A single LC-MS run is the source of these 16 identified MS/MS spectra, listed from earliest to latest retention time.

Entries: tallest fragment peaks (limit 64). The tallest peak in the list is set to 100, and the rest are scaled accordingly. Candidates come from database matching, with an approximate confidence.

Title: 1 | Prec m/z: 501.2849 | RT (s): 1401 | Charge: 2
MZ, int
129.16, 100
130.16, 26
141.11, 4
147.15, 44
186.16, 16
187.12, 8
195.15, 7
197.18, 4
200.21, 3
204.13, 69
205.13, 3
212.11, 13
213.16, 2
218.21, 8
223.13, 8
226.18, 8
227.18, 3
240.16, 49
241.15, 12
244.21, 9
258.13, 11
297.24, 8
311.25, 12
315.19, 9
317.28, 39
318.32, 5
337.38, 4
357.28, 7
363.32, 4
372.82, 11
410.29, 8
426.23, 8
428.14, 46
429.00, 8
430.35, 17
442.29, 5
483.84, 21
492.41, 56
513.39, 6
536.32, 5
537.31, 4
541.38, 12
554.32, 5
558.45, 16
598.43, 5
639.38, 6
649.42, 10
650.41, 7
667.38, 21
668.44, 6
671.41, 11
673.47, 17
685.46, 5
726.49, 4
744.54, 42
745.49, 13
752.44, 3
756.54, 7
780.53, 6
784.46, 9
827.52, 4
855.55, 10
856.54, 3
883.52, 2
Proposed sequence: EQADKILGK
Assignment confidence: 99%
Competing matches: none
Peak identities:
y1 147.15
y2 204.13
y3 317.28
y4 430.35
y5 558.45
y6 673.47
y6 2+ 337.38
y7 744.54
y7 2+ 372.82
b2 258.13
b6 685.46
y1-H2O 129.16
y2-H2O 186.16
y5-NH3 541.38
y7-H2O 726.49
b2-H2O 240.16
b3-H2O 311.25
b4-H2O 426.23
b5-H2O 554.32
b6-H2O 667.38
b7-H2O 780.53
a8 827.52
b8 or y8-NH3 855.55
precursor-H2O 2+ 492.41
y7 iso1 745.49

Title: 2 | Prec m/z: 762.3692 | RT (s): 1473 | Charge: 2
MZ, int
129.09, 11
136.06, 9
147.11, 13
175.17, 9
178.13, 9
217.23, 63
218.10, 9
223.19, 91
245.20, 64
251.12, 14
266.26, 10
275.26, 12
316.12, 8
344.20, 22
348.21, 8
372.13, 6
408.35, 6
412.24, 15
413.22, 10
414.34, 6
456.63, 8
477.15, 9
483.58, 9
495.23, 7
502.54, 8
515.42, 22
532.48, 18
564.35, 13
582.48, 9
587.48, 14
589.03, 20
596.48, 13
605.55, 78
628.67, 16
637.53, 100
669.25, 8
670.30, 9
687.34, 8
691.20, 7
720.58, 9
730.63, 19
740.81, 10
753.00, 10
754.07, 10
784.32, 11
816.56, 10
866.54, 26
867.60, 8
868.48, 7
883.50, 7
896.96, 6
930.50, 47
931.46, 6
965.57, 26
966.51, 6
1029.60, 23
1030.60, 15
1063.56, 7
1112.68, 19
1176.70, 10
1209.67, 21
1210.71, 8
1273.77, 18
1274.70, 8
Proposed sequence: SYPFVNEQM[Oxidation]HKK
Assignment confidence: 99%
Competing matches: none
Peak identities:
y1 147.11
y2 275.26
y3 412.24
y5 687.34
y6 816.56
y7 930.50
y8 1029.60
y8 2+ 515.42
y9 1176.70
y9 2+ 589.03
y10 1273.77
y10 2+ 637.53
b2 251.12
b3 348.21
b4 495.23
b8 965.57
b9 1112.68
y1-H2O 129.09
y5-H2O 669.25
y5-NH3 670.30
b4-H2O 477.15
b6-NH3 691.20
a2 223.19
imm(Y) 136.06
y7 iso1 931.46
b8 iso1 966.51
y8 iso1 1030.60
y10 iso1 1274.70

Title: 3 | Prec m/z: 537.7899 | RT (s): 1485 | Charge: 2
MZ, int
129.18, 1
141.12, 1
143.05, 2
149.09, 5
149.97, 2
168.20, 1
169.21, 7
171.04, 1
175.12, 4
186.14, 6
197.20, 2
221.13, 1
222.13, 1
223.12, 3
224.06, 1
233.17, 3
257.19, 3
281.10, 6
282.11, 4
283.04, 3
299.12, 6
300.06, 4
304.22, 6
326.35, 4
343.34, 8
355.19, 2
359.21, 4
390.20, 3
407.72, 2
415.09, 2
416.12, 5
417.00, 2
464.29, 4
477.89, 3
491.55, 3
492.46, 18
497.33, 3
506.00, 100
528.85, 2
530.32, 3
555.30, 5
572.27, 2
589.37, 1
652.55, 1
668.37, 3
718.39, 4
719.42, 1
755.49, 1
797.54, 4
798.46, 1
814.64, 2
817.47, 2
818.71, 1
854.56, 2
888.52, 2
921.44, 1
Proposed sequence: M[Oxidation]IEIGRPSR
Assignment confidence: 90%
Competing matches: none
Peak identities:
y1 175.12
y3 359.21
y6 2+ 343.34
y8 2+ 464.29
b3 390.20
y4-H2O 497.33
y5-NH3 555.30
y6-NH3 668.37
y7-NH3 797.54
a2 233.17
precursor-H2O 2+ 528.85
y7-NH3 iso1 798.46

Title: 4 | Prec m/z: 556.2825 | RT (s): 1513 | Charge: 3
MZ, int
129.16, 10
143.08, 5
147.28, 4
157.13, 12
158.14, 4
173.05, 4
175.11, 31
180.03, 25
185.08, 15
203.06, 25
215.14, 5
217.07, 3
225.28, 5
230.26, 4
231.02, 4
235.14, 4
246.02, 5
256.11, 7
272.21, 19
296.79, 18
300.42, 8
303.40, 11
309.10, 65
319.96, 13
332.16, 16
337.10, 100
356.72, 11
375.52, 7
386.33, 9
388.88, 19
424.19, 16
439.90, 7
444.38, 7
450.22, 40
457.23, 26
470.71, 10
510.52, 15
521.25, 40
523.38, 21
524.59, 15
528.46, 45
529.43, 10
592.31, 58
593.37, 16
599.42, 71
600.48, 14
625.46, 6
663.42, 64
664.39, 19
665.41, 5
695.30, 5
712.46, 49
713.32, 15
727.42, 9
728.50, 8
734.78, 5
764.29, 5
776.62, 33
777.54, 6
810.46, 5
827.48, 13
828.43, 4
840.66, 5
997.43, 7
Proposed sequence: RPVAVM[Oxidation]GLDSDTHPR
Assignment confidence: 99%
Competing matches: none
Peak identities:
y1 175.11
y2 272.21
y4 510.52
y5 625.46
y6 712.46
y6 2+ 356.72
y7 827.48
y8 2+ 470.71
y9 997.43
b4 424.19
b5 523.38
b7 727.42
b8 840.66
y1-H2O 157.13
y6-NH3 695.30
a1 129.16
y6 iso1 713.32
y7 iso1 828.43

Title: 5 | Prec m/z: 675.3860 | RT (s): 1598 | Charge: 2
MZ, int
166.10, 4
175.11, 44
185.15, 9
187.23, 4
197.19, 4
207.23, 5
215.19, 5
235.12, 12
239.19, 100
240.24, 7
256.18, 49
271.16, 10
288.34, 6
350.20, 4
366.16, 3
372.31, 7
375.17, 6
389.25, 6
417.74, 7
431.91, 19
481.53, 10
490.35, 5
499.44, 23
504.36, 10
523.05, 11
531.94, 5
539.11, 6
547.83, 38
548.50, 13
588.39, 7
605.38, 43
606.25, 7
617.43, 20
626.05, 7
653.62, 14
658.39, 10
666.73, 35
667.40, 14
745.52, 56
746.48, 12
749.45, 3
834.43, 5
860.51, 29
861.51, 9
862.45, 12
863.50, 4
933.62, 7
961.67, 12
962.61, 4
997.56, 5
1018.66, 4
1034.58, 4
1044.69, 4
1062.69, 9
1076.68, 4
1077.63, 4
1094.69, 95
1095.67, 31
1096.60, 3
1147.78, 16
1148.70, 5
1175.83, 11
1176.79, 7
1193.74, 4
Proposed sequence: VRPHDSGLVTLR
Assignment confidence: 99%
Competing matches: none
Peak identities:
y1 175.11
y2 288.34
y3 389.25
y6 658.39
y7 745.52
y8 860.51
y9 997.56
y9 2+ 499.44
y10 1094.69
y10 2+ 547.83
y11 2+ 626.05
b2 256.18
b4 490.35
b5 605.38
b7 749.45
b8 862.45
b8 2+ 431.91
b9 961.67
b9 2+ 481.53
b10 1062.69
b11 1175.83
y2-NH3 271.16
y3-NH3 372.31
y10-H2O 1076.68
b2-NH3 239.19
b10-H2O 1044.69
a9 933.62
a10 1034.58
precursor-H2O 2+ 666.73
b5 iso1 606.25
y7 iso1 746.48
y8 iso1 861.51
b8 iso1 863.50
b9 iso1 962.61
y10 iso1 1095.67
b11 iso1 1176.79

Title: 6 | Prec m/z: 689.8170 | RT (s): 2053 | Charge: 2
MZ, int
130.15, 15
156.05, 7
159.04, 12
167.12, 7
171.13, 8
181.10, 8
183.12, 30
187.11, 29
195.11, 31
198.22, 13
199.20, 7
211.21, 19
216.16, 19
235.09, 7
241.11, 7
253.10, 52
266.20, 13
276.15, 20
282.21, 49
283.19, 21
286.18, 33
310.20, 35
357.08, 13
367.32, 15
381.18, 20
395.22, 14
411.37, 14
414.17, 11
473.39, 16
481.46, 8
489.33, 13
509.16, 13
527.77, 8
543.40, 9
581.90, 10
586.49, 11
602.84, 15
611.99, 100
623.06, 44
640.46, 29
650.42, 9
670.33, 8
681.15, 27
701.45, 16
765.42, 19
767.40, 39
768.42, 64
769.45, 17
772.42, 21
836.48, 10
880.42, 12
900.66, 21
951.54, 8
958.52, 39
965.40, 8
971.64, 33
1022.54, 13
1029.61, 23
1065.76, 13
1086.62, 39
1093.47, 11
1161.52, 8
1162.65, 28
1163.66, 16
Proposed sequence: DAVAGEADLGGTM[Oxidation]R
Assignment confidence: 90%
Competing matches: none
Peak identities:
y6 650.42
y7 765.42
y8 836.48
y9 965.40
y10 1022.54
y11 1093.47
b2 187.11
b3 286.18
b4 357.08
b5 414.17
b6 543.40
a2 159.04
precursor-H2O 2+ 681.15

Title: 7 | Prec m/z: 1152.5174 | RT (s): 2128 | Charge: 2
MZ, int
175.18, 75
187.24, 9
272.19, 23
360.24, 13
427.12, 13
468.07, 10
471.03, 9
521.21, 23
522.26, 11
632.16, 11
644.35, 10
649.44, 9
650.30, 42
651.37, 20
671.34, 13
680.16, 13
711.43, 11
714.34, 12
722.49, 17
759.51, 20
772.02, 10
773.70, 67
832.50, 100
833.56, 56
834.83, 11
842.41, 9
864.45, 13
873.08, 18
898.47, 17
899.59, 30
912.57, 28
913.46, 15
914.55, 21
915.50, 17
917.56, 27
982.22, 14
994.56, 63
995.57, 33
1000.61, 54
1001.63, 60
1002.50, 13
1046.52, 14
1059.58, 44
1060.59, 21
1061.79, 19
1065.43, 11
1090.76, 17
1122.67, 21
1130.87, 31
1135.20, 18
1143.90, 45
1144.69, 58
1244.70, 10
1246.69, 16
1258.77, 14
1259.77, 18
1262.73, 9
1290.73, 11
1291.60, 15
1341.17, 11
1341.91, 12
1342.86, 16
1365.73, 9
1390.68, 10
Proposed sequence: TIYEHDRVPAGWNDESGSDR
Assignment confidence: 99%
Competing matches: none
Peak identities:
y1 175.18
y5 521.21
y6 650.30
y9 1065.43
y10 1122.67
y12 1290.73
y14 2+ 773.70
y16 2+ 899.59
b5 644.35
b6 759.51
y2-H2O 272.19
b7-NH3 898.47
a2 187.24
b3-H2O or y3-NH3 360.24
precursor-H2O 2+ 1143.90
y5 iso1 522.26
y6 iso1 651.37

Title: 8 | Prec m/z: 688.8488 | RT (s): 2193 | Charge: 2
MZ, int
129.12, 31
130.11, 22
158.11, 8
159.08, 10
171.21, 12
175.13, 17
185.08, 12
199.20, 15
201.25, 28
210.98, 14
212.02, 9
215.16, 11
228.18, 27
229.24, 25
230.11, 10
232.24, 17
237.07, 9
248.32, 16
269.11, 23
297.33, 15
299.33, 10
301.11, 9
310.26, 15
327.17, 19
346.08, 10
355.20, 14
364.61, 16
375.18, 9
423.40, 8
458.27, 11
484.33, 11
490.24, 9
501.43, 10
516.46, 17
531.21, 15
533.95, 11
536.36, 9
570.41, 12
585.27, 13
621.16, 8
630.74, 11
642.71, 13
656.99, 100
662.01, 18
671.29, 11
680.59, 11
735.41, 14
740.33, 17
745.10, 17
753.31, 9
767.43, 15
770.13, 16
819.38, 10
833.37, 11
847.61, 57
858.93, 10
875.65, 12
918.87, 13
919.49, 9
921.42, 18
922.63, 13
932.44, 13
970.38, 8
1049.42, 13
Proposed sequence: EVVQSVDSGLDTK
Assignment confidence: 99%
Competing matches: none
Peak identities:
y2 248.32
y7 735.41
y9 921.42
y10 1049.42
y1-H2O 129.12
b3-H2O 310.26
a2 201.25

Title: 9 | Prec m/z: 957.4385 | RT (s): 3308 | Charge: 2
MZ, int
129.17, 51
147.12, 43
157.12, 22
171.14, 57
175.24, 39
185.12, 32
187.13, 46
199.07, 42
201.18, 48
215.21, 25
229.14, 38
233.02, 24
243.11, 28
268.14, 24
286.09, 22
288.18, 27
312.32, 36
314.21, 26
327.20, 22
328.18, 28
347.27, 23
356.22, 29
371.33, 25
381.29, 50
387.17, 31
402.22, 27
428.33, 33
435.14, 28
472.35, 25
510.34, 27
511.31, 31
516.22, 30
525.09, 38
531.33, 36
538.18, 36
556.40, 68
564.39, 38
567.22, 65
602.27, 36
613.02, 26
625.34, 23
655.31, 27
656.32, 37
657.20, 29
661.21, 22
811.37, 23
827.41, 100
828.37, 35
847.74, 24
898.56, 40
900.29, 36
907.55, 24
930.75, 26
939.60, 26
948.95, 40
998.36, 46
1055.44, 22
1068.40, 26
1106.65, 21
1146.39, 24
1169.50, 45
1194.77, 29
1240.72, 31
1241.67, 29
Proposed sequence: TPMGSSLANGGNPYGESFK
Assignment confidence: 99%
Competing matches: none
Peak identities:
y1 147.12
y3 381.29
y4 510.34
y5 567.22
y7 827.41
y9 998.36
y10 1055.44
y11 1169.50
y12 1240.72
b2 199.07
b4 387.17
y1-H2O 129.17
b7-H2O 656.32
a2 171.14
y7 iso1 828.37
y12 iso1 1241.67

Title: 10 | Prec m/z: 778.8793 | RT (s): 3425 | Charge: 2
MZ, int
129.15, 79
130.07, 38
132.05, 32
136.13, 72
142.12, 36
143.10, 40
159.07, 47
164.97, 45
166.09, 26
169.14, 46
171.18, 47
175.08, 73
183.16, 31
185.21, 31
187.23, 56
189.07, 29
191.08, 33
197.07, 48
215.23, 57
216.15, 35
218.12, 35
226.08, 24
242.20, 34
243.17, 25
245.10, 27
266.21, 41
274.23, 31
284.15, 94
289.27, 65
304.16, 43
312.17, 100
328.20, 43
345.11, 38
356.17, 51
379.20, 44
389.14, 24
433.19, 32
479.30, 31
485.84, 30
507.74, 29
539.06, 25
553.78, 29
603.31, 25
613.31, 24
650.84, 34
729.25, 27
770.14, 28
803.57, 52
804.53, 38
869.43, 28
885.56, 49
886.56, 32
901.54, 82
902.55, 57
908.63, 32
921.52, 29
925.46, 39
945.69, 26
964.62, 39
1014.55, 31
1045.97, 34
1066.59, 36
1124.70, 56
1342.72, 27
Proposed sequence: LTSMSEDELYVAAK
Assignment confidence: 90%
Competing matches: none
Peak identities:
y2 218.12
y3 289.27
y8 908.63
y10 1124.70
y12 1342.72
b2 215.23
b4 433.19
y1-H2O 129.15
y10-H2O 2+ 553.78
b3-H2O 284.15
a2 187.23
a3 274.23
precursor-H2O 2+ 770.14
imm(Y) 136.13

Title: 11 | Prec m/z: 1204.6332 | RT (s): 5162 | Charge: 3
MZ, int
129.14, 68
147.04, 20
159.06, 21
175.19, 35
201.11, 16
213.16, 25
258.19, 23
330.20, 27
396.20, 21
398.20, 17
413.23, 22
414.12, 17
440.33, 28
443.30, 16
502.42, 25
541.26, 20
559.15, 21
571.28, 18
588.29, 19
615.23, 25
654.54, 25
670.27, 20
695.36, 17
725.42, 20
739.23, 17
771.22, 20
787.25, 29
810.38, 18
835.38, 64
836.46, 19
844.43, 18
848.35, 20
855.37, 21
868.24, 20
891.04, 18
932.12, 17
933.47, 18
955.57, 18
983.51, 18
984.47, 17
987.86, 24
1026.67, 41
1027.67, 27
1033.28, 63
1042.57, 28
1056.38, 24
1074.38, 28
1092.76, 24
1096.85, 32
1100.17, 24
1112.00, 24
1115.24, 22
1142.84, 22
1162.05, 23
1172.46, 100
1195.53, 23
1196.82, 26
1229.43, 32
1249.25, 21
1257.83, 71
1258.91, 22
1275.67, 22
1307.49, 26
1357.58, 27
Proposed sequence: SIEQTEVLVVGGGQAGIAM[Oxidation]SEHLGLQGVPHVVVER
Assignment confidence: 90%
Competing matches: none
Peak identities:
y1 175.19
y4 502.42
y7 835.38
y18 2+ 987.86
y21 3+ 739.23
y22 2+ 1172.46
y24 2+ 1229.43
y25 2+ 1257.83
y26 2+ 1307.49
b2 201.11
b3 330.20
b5 559.15
b7 787.25
b18 2+ 855.37
b23 2+ 1162.05
b4-H2O 440.33
b5-H2O 541.26
b6-H2O 670.27
b22-H2O 2+ 1096.85
y7 iso1 836.46

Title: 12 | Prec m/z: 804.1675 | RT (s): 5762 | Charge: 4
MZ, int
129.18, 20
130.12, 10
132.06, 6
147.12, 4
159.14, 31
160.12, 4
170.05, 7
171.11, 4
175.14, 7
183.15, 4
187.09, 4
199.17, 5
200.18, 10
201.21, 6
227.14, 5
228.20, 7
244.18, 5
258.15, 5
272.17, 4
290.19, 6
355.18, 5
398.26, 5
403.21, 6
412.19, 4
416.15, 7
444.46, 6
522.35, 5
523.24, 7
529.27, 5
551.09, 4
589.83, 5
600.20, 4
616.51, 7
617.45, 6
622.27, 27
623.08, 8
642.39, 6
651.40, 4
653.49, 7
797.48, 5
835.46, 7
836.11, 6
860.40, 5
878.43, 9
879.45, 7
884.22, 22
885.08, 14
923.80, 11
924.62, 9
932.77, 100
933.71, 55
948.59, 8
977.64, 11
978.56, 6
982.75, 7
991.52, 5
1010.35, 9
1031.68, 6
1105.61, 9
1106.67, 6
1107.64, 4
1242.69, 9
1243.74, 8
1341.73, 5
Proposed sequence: WGQGAFDDFKVVPPGTGIVHQVNIEYLAR
Assignment confidence: 99%
Competing matches: none
Peak identities:
y1 175.14
y4 522.35
y5 651.40
y7 878.43
y8 977.64
y9 1105.61
y10 1242.69
y11 1341.73
y15 2+ 835.46
y16 2+ 884.22
y17 2+ 932.77
y19 2+ 1031.68
y28 3+ 1010.35
b2 244.18
y2-H2O 228.20
b3-NH3 355.18
b4-NH3 412.19
y17 3+ or y10 2+ 622.27
imm(W) 159.14
y8 iso1 978.56
y9 iso1 1106.67
y10 iso1 1243.74

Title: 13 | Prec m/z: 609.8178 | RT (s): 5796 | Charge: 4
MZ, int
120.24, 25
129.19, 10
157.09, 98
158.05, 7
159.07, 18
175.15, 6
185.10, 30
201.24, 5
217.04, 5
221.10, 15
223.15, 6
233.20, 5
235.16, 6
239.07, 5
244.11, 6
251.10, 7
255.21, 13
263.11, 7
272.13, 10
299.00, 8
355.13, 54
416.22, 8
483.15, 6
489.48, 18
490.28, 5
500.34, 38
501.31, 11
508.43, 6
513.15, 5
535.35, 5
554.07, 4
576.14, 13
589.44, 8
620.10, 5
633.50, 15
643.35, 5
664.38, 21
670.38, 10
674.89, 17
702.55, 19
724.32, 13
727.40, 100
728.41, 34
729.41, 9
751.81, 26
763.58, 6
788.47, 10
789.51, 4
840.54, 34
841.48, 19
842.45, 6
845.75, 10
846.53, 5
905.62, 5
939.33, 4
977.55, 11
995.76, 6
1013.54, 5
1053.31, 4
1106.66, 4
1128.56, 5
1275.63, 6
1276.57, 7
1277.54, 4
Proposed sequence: ALFDGGWDKVGLAEHLGGIPMPR
Assignment confidence: 99%
Competing matches: none
Peak identities:
y1 175.15
y2 272.13
y4 500.34
y6 670.38
y7 727.40
y8 840.54
y9 977.55
y9 2+ 489.48
y10 1106.66
y11 2+ 589.44
y14 2+ 724.32
y16 2+ 845.75
y19 2+ 995.76
y19 3+ 664.38
y20 2+ 1053.31
y20 3+ 702.55
y21 3+ 751.81
b2 185.10
y2-NH3 255.21
b11-H2O 1128.56
y1-H2O or a2 157.09
imm(F) 120.24
imm(W) 159.07
y4 iso1 501.31
y7 iso1 728.41
y8 iso1 841.48

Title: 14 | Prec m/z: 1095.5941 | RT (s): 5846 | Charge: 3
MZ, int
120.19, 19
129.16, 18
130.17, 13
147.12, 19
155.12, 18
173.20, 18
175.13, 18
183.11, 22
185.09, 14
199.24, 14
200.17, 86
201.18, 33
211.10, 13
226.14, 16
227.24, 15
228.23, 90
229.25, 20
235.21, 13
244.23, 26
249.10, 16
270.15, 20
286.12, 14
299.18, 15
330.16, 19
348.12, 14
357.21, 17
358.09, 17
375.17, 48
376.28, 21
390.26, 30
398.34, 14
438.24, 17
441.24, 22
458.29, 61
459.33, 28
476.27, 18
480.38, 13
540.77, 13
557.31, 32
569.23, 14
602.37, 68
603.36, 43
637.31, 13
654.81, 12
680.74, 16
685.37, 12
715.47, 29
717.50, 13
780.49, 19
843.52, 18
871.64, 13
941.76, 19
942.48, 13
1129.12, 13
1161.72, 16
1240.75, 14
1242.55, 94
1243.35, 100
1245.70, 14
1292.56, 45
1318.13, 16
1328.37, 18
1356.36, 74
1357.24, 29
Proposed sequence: NLFTVGAVPEVARPWSSYAPTVVKLPDGSVK
Assignment confidence: 90%
Competing matches: none
Peak identities:
y1 147.12
y4 390.26
y6 602.37
y7 715.47
y8 843.52
y9 942.48
y21 2+ 1129.12
y23 2+ 1242.55
b2 228.23
b3 375.17
b4 476.27
y1-H2O 129.16
b3-H2O 357.21
b4-H2O 458.29
b5-H2O 557.31
b7-H2O 685.37
a2 200.17
imm(F) 120.19

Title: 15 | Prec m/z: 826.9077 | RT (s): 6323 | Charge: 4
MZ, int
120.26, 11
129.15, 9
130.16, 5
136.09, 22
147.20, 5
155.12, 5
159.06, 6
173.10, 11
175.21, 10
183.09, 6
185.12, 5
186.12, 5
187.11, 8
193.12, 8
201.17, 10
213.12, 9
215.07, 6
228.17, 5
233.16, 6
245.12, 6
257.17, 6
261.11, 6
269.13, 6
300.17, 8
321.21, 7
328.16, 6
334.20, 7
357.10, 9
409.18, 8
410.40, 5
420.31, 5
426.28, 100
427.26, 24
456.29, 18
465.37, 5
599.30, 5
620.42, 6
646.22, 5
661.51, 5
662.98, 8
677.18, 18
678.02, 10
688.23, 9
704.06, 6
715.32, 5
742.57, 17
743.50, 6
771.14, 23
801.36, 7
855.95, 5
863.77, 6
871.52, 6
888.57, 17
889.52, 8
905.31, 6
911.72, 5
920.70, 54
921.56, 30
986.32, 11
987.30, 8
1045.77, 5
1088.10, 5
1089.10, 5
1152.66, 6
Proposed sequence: RSPDGRENLLTIMGPSDMFGELSIFDPGPR
Assignment confidence: 99%
Competing matches: none
Peak identities:
y1 175.21
y4 426.28
y8 888.57
b4 456.29
b5 2+ 257.17
b11 2+ 620.42
b12 2+ 677.18
b13 2+ 742.57
b14 2+ 771.14
b17 2+ 920.70
b18 2+ 986.32
b20 2+ 1088.10
b21 2+ 1152.66
y4-NH3 409.18
y8-NH3 871.52
a1 129.15
imm(F) 120.26
y4 iso1 427.26
y8 iso1 889.52

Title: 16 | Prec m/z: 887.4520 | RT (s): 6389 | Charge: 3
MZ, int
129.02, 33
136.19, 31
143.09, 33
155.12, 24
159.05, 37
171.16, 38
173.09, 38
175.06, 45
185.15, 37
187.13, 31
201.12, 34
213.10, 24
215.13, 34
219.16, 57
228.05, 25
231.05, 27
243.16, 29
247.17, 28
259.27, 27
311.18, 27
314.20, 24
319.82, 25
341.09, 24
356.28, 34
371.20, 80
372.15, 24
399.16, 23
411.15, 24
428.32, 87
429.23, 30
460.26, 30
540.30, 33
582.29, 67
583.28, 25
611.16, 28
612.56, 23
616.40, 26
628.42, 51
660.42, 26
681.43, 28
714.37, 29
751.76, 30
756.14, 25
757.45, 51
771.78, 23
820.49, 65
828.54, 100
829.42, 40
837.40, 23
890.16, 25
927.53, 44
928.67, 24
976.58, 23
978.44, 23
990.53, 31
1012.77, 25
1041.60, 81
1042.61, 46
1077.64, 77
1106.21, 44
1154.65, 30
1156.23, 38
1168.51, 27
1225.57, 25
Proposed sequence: FVATDVTDEAGVTEALNVAESLGPVR
Assignment confidence: 99%
Competing matches: none
Peak identities:
y1 175.06
y3 371.20
y4 428.32
y6 628.42
y7 757.45
y8 828.54
y9 927.53
y10 1041.60
y11 1154.65
y12 1225.57
b2 247.17
b9 978.44
a2 219.16
y3 iso1 372.15
y4 iso1 429.23
y8 iso1 829.42
y9 iso1 928.67
y10 iso1 1042.61

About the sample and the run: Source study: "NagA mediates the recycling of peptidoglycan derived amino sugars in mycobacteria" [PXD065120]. The sample material stems from Mycolicibacterium smegmatis. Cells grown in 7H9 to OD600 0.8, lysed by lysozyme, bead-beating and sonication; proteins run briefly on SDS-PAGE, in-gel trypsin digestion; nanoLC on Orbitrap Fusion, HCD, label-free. Sample details: material: whole cells; medium: Middlebrook 7H9; time: mid-exponential phase (OD600 0.8); genotype: wild type. The sample was digested using trypsin. Data were collected on Orbitrap Fusion. The fragment scans are low resolution (about ±0.5 m/z).